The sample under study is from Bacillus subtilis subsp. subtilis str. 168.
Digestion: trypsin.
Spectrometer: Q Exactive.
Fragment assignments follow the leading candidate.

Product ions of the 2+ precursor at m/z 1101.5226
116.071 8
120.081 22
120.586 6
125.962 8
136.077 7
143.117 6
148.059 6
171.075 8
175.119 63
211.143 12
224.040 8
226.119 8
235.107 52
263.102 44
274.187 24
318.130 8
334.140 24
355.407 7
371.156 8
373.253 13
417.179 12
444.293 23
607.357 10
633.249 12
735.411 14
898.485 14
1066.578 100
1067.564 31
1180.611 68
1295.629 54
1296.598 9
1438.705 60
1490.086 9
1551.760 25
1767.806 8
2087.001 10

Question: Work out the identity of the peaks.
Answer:
y1 +R	175.12
y2 +V	274.19
y3 +V	373.25
y4 +A	444.29
y5 +Y	607.36
y6 +Q	735.41
y7 +Y	898.49
y9 +PA	1066.58
y10 +N	1180.61
y11 +D	1295.63
y12 +E(+14.02)	1438.71
y13 +L	1551.76
y18	2087.00
b2 +DF	263.10
b3 +A	334.14
b4-H2O	417.18
b6-H2O	633.25
a2	235.11
int(TSE)	318.13
imm F	120.08
imm Y	136.08

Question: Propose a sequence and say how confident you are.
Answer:
1) DFATSELE(+14.02)DNPAYQYAVVR (prob. 90%)

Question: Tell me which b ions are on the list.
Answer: b2 and b3.

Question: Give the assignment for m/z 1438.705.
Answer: m/z 1438.705 is identified as y12, representing the last 12 residues (EDNPAYQYAVVR), charge 1+.

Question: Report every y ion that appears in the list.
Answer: y1, y2, y3, y4, y5, y6, y7, y9, y10, y11, y12, y13 and y18.